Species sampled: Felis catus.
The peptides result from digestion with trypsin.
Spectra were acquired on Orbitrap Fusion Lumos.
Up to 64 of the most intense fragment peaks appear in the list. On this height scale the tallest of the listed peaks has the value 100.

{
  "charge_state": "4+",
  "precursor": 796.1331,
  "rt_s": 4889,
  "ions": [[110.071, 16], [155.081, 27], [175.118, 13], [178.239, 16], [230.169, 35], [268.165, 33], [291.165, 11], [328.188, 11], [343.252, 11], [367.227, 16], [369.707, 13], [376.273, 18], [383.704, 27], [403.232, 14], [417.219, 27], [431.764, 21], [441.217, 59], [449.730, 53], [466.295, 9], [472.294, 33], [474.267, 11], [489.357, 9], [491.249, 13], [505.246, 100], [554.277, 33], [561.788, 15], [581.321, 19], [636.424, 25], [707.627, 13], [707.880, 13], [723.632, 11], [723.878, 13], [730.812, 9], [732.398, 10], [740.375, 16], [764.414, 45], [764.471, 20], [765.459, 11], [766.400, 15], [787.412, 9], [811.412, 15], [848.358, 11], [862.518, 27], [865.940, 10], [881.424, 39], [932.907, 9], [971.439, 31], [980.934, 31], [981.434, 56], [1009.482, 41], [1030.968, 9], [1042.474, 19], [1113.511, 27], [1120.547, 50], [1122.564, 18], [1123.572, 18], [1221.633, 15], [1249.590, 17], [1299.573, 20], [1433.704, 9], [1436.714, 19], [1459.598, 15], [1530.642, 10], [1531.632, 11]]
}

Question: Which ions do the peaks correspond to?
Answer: 175.118 y1, 417.219 y4, 554.277 y5, 740.375 y7, 811.412 y8, 971.439 y9, 1042.474 y10, 1113.511 y11, 1299.573 y13, 1459.598 y14, 1530.642 y15, 980.934 y19++, 367.227 b1, 466.295 b2, 581.321 b3, 291.165 b3++, 766.400 b5, 383.704 b5++, 881.424 b6, 441.217 b6++, 1009.482 b7, 505.246 b7++, 1122.564 b8, 561.788 b8++, 1221.633 b9, 155.081 internal-PG, 268.165 internal-PGL, 110.071 imm(H), 230.169 intact tag, 981.434 y19++ isotope, 1123.572 b8 isotope, 1531.632 y15 isotope

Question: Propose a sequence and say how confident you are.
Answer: [+229.1629]-HVN[+0.9840]GQDQIVPGLYAC[+57.0215]GEAAC[+57.0215]ASVHGANR (prob. 99%)

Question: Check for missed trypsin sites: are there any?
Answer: Zero missed sites.

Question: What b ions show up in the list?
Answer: b1, b2, b3, b5, b6, b7, b8 and b9.

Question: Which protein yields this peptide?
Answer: Succinate dehydrogenase [ubiquinone] flavoprotein subunit, mitochondrial (SDHA, A0ABI7VTC6), residues 436 to 463.

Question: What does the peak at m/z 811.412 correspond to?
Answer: The ion y8 accounts for m/z 811.412: the last 8 residues (ASVHGANR), charge 1+.